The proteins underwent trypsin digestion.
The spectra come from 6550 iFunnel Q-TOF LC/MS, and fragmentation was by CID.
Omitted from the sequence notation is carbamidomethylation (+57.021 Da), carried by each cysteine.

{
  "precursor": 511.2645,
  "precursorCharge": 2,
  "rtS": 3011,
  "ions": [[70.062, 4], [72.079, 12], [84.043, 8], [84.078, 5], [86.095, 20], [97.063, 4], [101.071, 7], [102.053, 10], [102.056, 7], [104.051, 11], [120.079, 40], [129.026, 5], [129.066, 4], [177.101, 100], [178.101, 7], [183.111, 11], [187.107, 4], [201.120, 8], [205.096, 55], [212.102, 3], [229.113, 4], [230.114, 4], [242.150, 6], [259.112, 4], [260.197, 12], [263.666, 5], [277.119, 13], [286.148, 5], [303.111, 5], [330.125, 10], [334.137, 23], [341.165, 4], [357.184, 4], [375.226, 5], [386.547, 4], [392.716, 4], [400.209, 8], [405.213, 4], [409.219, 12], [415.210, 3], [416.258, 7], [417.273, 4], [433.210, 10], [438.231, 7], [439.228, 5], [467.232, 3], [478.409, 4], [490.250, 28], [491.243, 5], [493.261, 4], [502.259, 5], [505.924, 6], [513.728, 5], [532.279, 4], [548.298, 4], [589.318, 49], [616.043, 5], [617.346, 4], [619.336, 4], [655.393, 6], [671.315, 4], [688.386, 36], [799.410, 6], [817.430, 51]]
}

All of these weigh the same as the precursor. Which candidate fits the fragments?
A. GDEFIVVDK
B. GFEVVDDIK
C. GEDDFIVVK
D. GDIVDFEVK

B
Matched b and y ions per candidate: 0 for A, 11 for B, 0 for C and 1 for D.

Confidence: 0.99
Fragment assignments: 260.197 -> y2, 375.226 -> y3, 490.250 -> y4, 589.318 -> y5, 688.386 -> y6, 817.430 -> y7, 409.219 -> y7²⁺, 205.096 -> b2, 334.137 -> b3, 433.210 -> b4, 532.279 -> b5, 799.410 -> y7-H2O, 400.209 -> y7-H2O²⁺, 177.101 -> a2, 405.213 -> a4, 502.259 -> precursor-H2O²⁺, 277.119 -> internal FE, 72.079 -> immonium V, 84.043 -> immonium E-H2O, 86.095 -> immonium L/I, 102.056 -> immonium E, 120.079 -> immonium F